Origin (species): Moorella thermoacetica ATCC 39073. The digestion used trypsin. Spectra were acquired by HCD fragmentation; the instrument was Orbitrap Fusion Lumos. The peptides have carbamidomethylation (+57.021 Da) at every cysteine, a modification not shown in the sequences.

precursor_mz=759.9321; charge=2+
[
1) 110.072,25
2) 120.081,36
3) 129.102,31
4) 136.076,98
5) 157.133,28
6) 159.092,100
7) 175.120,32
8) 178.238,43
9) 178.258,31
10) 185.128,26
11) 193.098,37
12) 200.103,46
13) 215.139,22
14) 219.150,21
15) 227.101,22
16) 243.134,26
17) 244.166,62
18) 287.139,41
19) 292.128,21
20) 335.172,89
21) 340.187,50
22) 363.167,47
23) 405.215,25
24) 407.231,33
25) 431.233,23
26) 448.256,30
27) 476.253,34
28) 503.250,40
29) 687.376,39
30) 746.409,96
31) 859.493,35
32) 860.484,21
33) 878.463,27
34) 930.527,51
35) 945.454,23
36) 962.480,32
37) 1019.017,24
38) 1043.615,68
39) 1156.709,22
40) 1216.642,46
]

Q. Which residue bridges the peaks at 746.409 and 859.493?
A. A gap of 113.084 fits leucine or isoleucine (L/I), residue mass 113.084.

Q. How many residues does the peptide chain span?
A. A total of 14 residues.

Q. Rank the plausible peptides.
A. {"AAGYILALPELYPK": "secure, 99%"}

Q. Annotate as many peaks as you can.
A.
136.076  imm(Y)
746.409  y6
335.172  a4
1043.615  y9
244.166  y2
930.527  y8
340.187  internal LPE
363.167  b4
200.103  b3
503.250  internal PELY
859.493  y7
476.253  b5
407.231  y3
129.102  y1-H2O
448.256  a5
405.215  internal AGYI
1156.709  y10
292.128  internal AGY

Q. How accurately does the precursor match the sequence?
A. From the calculated m/z, 759.9320, an error of +0.2 ppm follows.